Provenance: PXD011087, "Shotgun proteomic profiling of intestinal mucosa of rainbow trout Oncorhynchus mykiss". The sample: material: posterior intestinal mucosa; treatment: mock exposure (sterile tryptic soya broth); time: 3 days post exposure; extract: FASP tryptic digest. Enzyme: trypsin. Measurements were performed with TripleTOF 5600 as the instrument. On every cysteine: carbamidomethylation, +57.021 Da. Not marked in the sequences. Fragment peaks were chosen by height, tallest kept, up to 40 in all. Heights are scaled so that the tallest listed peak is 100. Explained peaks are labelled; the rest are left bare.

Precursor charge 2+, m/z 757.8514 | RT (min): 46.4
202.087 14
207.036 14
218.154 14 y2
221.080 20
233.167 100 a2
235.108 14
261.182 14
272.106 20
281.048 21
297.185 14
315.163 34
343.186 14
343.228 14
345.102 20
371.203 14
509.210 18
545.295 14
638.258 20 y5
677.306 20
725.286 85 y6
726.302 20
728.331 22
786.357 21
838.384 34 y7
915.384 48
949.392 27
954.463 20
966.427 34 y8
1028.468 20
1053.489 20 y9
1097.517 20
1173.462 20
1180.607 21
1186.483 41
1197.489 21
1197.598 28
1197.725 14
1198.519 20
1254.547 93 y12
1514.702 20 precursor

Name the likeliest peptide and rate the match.
1. FLGGSSQISECMAK (99%)